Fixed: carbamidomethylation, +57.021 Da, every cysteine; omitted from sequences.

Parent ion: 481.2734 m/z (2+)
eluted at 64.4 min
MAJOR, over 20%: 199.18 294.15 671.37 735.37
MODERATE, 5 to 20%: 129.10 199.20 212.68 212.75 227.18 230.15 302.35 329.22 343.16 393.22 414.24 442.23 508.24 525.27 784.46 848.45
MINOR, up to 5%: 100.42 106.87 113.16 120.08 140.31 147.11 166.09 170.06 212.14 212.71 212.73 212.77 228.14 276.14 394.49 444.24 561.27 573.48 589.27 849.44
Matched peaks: 147.11 [y1 +K] | 294.15 [y2 +M[Oxidation]] | 393.22 [y3 +V] | 508.24 [y4 +D] | 735.37 [y7 +GGL] | 848.45 [y8 +L] | 227.18 [b2 +LL] | 129.10 [y1-H2O] | 230.15 [y2-CH4SO] | 276.14 [y2-H2O] | 329.22 [y3-CH4SO] | 444.24 [y4-CH4SO] | 671.37 [y7-CH4SO] | 784.46 [y8-CH4SO] | 199.18 [a2] | 228.14 [int(LGG)] | 343.16 [int(GGLD)]
Candidates: {"LLGGLDVM[Oxidation]K": 0.99}
Mods: oxidation on M8
Calculated mass: 960.5314 Da
Matched intensity: 76%
Source protein: Large ribosomal subunit protein uL22m (MRPL22, P53881)
Location: 183-191
Organism: Saccharomyces cerevisiae
Measured neutral mass: 960.532 Da

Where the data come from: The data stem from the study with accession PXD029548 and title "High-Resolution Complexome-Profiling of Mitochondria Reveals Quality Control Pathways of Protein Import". Sample origin: Saccharomyces cerevisiae. The sample: material: isolated mitochondria; extract: digitonin-solubilised protein complexes, blue native gel slice; fraction: gel slice 113. The digestion used trypsin. Mass spectrometer used: Orbitrap Exploris 480.